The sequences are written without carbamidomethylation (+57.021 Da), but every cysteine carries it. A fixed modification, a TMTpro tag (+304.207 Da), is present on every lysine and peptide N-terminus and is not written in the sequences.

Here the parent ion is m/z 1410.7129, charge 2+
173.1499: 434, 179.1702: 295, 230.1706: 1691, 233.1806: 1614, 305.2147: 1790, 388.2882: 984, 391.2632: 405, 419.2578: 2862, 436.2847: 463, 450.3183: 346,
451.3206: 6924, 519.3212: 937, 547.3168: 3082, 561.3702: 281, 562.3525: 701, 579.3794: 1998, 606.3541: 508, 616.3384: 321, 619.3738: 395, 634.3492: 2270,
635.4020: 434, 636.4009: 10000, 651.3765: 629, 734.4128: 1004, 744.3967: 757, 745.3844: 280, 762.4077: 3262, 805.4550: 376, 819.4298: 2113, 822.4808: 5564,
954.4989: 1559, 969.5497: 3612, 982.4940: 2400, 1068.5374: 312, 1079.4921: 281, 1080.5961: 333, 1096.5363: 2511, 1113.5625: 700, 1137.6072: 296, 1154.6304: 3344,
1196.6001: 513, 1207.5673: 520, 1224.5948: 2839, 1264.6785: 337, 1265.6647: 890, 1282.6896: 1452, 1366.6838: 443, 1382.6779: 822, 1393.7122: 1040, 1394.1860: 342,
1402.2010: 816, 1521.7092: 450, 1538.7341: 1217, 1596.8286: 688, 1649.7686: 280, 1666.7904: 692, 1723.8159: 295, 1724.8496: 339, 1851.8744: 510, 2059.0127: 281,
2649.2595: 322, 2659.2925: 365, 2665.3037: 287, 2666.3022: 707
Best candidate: NQSQGYNQWQQGQFWGQK
P(correct): 99%
Molecular formula: C114[13C]14H184N32[15N]4O36; Calculated monoisotopic mass: 2819.4025 Da; Mass error: +3.1 ppm; Intensity explained: 86%; From protein: Heterogeneous nuclear ribonucleoprotein U (HNRNPU, Q00839); Precursor neutral mass: 2819.411 Da
Labelled peaks: 451.32 y1 +K; 579.38 y2 +Q; 636.40 y3 +G; 822.48 y4 +W; 969.55 y5 +F; 1154.63 y7 +GQ; 1282.69 y8 +Q; 1596.83 y10 +WQ; 2059.01 y14; 419.26 b1 +N; 547.32 b2 +Q; 634.35 b3 +S; 762.41 b4 +Q; 819.43 b5 +G; 982.49 b6 +Y; 1096.54 b7 +N; 1224.59 b8 +Q; 1538.73 b10 +WQ; 1666.79 b11 +Q; 1723.82 b12 +G; 1851.87 b13 +Q; 561.37 y2-H2O; 562.35 y2-NH3; 619.37 y3-NH3; 805.46 y4-NH3; 1137.61 y7-NH3; 1265.66 y8-NH3; 1393.71 y9-NH3; 616.34 b3-H2O; 744.40 b4-H2O; 745.38 b4-NH3; 1207.57 b8-NH3; 1521.71 b10-NH3; 1649.77 b11-NH3; 391.26 a1; 519.32 a2; 606.35 a3; 734.41 a4; 954.50 a6; 1068.54 a7; 1196.60 a8; 1402.20 p-NH3++; 305.21 whole tag

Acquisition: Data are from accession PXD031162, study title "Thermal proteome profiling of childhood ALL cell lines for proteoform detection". The origin of the sample is Homo sapiens. Experimental condition: material: cells; health: childhood B cell precursor acute lymphoblastic leukemia; extract: soluble protein after heat treatment; fraction: 57. Digestion was done with trypsin. These are HCD spectra acquired on Q Exactive HF.